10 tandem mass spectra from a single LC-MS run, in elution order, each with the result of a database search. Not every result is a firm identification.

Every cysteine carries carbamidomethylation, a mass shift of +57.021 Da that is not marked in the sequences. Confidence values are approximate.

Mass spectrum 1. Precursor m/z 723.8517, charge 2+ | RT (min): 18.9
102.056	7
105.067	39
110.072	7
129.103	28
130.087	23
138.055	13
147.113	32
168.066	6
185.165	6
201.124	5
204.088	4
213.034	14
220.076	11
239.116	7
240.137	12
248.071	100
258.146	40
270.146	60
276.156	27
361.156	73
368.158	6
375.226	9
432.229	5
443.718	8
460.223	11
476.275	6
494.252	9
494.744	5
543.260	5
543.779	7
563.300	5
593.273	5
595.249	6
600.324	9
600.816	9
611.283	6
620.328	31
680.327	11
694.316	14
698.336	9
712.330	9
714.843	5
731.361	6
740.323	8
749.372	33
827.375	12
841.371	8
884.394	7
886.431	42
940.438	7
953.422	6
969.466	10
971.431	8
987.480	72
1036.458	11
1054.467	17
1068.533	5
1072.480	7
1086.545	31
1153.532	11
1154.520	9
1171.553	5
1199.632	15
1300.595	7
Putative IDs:
#1 SCLVTHEGSTVEK, 0.99
Error: +4.7 ppm | Termini: one end was not made by the enzyme
Peaks accounted for: y1 = 147.113, y2 = 276.156, y3 = 375.226, y4 = 476.275, y5 = 563.300, y6 = 620.328, y7 = 749.372, y8 = 886.431, y8^2 = 443.718, y9 = 987.480, y10 = 1086.545, y10^2 = 543.779, y11 = 1199.632, y11^2 = 600.324, y12^2 = 680.327, b2 = 248.071, b3 = 361.156, b4 = 460.223, b6 = 698.336, b7 = 827.375, b8 = 884.394, b9 = 971.431, b10 = 1072.480, b11 = 1171.553, b12 = 1300.595, y1-H2O = 129.103, y1-NH3 = 130.087, y2-H2O = 258.146, y7-H2O = 731.361, y9-H2O = 969.466, y10-H2O = 1068.533, b5-H2O = 543.260, b9-H2O = 953.422, b10-H2O = 1054.467, b11-H2O = 1153.532, a2 = 220.076, a4 = 432.229, parent-H2O^2 = 714.843, internal VT = 201.124, internal TH = 239.116, internal THE = 368.158, imm E = 102.056, imm H = 110.072

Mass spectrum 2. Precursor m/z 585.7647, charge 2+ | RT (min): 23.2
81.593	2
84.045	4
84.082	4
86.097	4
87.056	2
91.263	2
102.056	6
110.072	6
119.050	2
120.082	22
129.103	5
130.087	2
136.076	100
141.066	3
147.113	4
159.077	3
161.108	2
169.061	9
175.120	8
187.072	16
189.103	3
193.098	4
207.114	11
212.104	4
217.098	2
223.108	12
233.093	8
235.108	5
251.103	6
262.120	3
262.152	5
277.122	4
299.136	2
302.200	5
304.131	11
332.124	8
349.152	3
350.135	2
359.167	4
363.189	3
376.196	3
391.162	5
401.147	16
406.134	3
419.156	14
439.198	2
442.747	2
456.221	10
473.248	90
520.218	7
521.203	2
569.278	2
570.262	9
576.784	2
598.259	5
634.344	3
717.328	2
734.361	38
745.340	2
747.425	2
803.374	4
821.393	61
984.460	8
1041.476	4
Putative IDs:
#1 EGYSFNPNSR, 0.99
Error: +4.0 ppm
Peaks accounted for: y1 = 175.120, y2 = 262.152, y3 = 376.196, y4 = 473.248, y6 = 734.361, y7 = 821.393, y8 = 984.460, y9 = 1041.476, b2 = 187.072, b3 = 350.135, y3-NH3 = 359.167, y4-NH3 = 456.221, y5-H2O = 569.278, y5-NH3 = 570.262, y6-NH3 = 717.328, b2-H2O = 169.061, b3-H2O = 332.124, b4-H2O = 419.156, a1 = 102.056, a2 = 159.077, internal SF-CO = 207.114, internal NP = 212.104, internal SF-H2O = 217.098, internal YS-CO = 223.108, internal YS-H2O = 233.093, internal SF = 235.108, internal YS = 251.103, internal FN = 262.120, internal PNS = 299.136, internal SFN = 349.152, imm E-H2O = 84.045, imm N = 87.056, imm F = 120.082, imm Y = 136.076

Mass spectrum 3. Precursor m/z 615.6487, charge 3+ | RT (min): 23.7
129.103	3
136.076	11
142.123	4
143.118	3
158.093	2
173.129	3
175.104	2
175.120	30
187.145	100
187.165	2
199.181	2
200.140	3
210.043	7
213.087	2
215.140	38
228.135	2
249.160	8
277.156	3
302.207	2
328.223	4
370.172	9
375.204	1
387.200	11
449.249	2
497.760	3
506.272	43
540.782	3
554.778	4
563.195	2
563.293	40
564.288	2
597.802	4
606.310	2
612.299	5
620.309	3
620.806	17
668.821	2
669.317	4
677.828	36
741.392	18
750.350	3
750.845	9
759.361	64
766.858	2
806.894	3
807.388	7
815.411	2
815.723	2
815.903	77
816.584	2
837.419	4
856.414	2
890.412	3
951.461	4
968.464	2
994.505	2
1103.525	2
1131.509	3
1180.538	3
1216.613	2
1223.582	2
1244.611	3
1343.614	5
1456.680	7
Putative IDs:
#1 TIIYNN(+0.98)NNRPSGIPDR, 0.70
#2 TIIYNNN(+0.98)NRPSGIPDR, 0.25
Peaks accounted for under the best match: y1 = 175.120, y3 = 387.200, y7 = 741.392, y8^2 = 449.249, y9^2 = 506.272, y10^2 = 563.293, y11^2 = 620.806, y12^2 = 677.828, y13^2 = 759.361, y14^2 = 815.903, b2 = 215.140, b3 = 328.223, y1-NH3 = 158.093, y3-NH3 = 370.172, y9-NH3 = 994.505, y9-NH3^2 = 497.760, y10-NH3^2 = 554.778, y11-NH3 = 1223.582, y11-NH3^2 = 612.299, y12-H2O^2 = 668.821, y12-NH3^2 = 669.317, y13-H2O^2 = 750.350, y13-NH3^2 = 750.845, y14-H2O^2 = 806.894, y14-NH3^2 = 807.388, a2 = 187.145, internal PD = 213.087, internal IY-CO = 249.160, internal IY = 277.156, imm Y = 136.076

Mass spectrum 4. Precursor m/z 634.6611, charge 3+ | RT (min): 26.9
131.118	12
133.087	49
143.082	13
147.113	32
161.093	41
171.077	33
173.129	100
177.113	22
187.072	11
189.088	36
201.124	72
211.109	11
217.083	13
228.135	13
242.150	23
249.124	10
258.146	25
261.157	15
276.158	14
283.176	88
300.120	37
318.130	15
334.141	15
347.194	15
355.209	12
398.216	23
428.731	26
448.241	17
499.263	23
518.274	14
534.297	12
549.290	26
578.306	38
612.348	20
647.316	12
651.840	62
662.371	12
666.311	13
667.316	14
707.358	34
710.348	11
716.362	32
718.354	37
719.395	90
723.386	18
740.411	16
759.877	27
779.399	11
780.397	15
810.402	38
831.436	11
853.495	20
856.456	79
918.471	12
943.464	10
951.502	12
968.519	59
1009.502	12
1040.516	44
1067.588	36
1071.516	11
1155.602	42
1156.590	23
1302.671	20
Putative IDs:
#1 LQ(+0.98)ALKEDGGASLAEYHAK, 0.25
#2 LQALKEDGGASLAEYHAK isolated at M+1, 0.10
Peaks accounted for under the best match: y1 = 147.113, y3 = 355.209, y4 = 518.274, y5 = 647.316, y6 = 718.354, y7 = 831.436, y8 = 918.471, b8 = 856.456, b8^2 = 428.731, y2-NH3 = 201.124

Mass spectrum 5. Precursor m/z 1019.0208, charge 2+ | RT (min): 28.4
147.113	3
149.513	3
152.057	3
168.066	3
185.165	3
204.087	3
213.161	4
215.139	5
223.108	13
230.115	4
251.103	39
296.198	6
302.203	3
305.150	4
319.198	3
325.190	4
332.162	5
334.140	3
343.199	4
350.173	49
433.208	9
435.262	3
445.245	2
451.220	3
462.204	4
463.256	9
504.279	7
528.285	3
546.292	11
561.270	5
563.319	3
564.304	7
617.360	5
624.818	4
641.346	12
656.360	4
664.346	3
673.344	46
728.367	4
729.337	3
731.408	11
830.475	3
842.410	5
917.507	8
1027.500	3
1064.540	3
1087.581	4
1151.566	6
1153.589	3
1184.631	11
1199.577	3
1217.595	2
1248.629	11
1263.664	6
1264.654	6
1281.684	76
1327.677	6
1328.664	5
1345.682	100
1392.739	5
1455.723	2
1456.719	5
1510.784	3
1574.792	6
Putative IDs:
#1 SYVLTQPPSM(+15.99)SVNLGQTAK, 0.99
Error: +1.1 ppm | Termini: one end was not made by the enzyme
Peaks accounted for: y1 = 147.113, y3 = 319.198, y5 = 504.279, y6 = 617.360, y7 = 731.408, y8 = 830.475, y9 = 917.507, y10 = 1064.540, y11 = 1151.566, y12 = 1248.629, y12^2 = 624.818, y13 = 1345.682, y13^2 = 673.344, y15 = 1574.792, b2 = 251.103, b3 = 350.173, b4 = 463.256, b5 = 564.304, y11-CH4SO = 1087.581, y12-CH4SO = 1184.631, y13-CH4SO = 1281.684, y13-H2O = 1327.677, y13-NH3 = 1328.664, y13-CH4SO^2 = 641.346, y14-H2O = 1455.723, y14-NH3 = 1456.719, y14-H2O^2 = 728.367, y15-CH4SO = 1510.784, b3-H2O = 332.162, b4-H2O = 445.245, b5-H2O = 546.292, a2 = 223.108, a4 = 435.262, internal VL-CO = 185.165, internal VL = 213.161, internal LT = 215.139, internal TQ = 230.115, internal LTQ-H2O = 325.190, internal LTQ = 343.199

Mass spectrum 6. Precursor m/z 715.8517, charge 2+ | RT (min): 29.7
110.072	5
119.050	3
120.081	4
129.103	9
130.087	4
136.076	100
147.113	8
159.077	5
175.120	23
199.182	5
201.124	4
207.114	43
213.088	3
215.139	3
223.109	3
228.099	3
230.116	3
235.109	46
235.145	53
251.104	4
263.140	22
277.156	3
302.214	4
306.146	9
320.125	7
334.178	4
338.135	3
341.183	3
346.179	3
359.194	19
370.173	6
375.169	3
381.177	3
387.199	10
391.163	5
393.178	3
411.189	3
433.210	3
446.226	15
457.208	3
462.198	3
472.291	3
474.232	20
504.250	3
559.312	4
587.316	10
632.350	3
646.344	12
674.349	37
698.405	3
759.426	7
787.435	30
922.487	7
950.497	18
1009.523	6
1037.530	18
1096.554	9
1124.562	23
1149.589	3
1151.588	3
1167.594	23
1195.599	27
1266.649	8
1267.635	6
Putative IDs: no confident match

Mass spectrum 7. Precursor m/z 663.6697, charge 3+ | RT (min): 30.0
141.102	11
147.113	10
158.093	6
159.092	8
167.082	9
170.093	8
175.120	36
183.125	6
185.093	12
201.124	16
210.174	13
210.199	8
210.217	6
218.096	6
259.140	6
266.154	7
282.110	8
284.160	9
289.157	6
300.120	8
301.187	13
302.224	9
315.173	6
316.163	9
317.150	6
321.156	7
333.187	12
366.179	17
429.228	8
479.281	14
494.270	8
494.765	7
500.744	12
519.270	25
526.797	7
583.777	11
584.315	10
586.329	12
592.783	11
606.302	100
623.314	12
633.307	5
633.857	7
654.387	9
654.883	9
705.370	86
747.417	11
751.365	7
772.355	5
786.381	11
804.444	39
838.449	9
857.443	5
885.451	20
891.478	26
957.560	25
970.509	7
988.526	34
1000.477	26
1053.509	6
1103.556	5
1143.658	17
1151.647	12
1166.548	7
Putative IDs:
#1 DLHKEYVDPSVVSWTGR isolated at M+1, 0.99
Peaks accounted for: y1 = 175.120, y3 = 333.187, y4 = 519.270, y5 = 606.302, y6 = 705.370, y7 = 804.444, y8 = 891.478, y9 = 988.526, y9^2 = 494.765, y10 = 1103.556, b3 = 366.179, b4 = 494.270, b5 = 623.314, b6 = 786.381, b7 = 885.451, b8 = 1000.477, b8^2 = 500.744, b10^2 = 592.783, y1-NH3 = 158.093, y3-NH3 = 316.163, y9-H2O = 970.509, b10-H2O = 1166.548, b10-H2O^2 = 583.777, b11-H2O^2 = 633.307, a2 = 201.124, internal PS-H2O = 167.082, internal PS = 185.093, internal DPS-H2O = 282.110, internal PSV = 284.160, internal DPS = 300.120, imm W = 159.092

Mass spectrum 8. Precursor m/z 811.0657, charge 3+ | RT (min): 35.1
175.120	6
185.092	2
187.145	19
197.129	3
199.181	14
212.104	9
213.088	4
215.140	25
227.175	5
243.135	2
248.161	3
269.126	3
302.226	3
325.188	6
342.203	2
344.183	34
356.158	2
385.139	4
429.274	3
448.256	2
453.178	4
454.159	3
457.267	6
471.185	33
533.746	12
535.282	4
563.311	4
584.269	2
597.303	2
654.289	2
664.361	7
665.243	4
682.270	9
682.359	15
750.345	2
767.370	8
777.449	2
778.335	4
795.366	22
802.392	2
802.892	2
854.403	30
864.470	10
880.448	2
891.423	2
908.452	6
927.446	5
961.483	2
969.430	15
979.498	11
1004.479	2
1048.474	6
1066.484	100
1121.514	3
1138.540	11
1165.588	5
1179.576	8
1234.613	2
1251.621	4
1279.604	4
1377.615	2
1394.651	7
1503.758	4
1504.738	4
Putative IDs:
#1 TLEIPGNSDPNIIPDGDFSSSVR isolated at M+1, 0.99
Peaks accounted for: y1 = 175.120, y4 = 448.256, y5 = 535.282, y6 = 682.359, y8 = 854.403, y9 = 969.430, y10 = 1066.484, y10^2 = 533.746, y11 = 1179.576, y14 = 1503.758, b2 = 215.140, b3 = 344.183, b4 = 457.267, b9 = 927.446, b11 = 1138.540, b12 = 1251.621, y10-H2O = 1048.474, b2-H2O = 197.129, b11-NH3 = 1121.514, a2 = 187.145, a4 = 429.274, internal DP-CO = 185.092, internal II-CO = 199.181, internal PN = 212.104, internal DP = 213.088, internal II = 227.175, internal LE = 243.135, internal PGN = 269.126, internal PNI = 325.188, internal PGNS = 356.158, internal PDGD = 385.139, internal PGNSD = 471.185

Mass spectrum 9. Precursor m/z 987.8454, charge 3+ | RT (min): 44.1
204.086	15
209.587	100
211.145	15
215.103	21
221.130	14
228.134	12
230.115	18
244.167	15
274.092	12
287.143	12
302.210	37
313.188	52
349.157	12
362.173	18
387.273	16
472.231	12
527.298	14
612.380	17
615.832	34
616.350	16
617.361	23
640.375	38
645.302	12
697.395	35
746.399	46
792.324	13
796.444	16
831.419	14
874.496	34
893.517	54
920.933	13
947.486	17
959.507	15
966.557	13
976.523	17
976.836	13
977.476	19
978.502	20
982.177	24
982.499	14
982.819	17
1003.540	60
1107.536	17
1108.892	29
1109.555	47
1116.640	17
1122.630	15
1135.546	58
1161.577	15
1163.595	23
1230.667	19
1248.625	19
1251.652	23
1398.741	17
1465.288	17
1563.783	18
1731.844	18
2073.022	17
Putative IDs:
#1 LREQIGPVTQEFW(+31.99)DNLEKETEVLR, 0.85
Error: +8.9 ppm
Peaks accounted for: y3 = 387.273, y5 = 617.361, y6 = 746.399, y7 = 874.496, y8 = 1003.540, y9 = 1116.640, y10 = 1230.667, y10^2 = 615.832, y12 = 1563.783, y19^2 = 1161.577, b4 = 527.298, b5 = 640.375, b6 = 697.395, b8 = 893.517, b10 = 1122.630, b11 = 1251.652, b12 = 1398.741, b14 = 1731.844, a5 = 612.380, parent-NH3^3 = 982.177

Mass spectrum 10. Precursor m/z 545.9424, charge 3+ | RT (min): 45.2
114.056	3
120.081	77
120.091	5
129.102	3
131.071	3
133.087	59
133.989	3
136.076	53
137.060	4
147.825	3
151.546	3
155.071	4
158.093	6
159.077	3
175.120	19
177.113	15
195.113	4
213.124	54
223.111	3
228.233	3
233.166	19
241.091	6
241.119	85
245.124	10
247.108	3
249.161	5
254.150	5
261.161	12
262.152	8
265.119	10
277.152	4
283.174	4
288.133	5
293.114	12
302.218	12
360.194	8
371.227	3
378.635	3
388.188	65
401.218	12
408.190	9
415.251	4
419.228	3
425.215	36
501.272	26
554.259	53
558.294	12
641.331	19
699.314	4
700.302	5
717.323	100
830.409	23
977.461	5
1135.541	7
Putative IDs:
#1 (+26.02)-DVFLGTFLYEYSR, 0.90
Error: +4.5 ppm
Peaks accounted for: y1 = 175.120, y2 = 262.152, y3 = 425.215, y4 = 554.259, y5 = 717.323, y6 = 830.409, y9 = 1135.541, b2 = 241.119, b3 = 388.188, b4 = 501.272, b5 = 558.294, y1-NH3 = 158.093, y2-NH3 = 245.124, y3-NH3 = 408.190, y5-H2O = 699.314, y5-NH3 = 700.302, b2-H2O = 223.111, b6-H2O = 641.331, a1 = 114.056, a2 = 213.124, a3 = 360.194, internal GT = 159.077, internal FL-CO = 233.166, internal FL = 261.161, internal YE-CO = 265.119, internal YE = 293.114, internal FLGT = 419.228, imm F = 120.081, imm Y = 136.076

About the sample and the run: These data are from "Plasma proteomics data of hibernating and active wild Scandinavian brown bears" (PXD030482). Sample from Ursus arctos arctos. Recorded for this sample: material: blood plasma (EDTA); extract: 50K MWCO filter permeate. Protease used: trypsin. MS instrument: Q Exactive HF | fragmentation: HCD.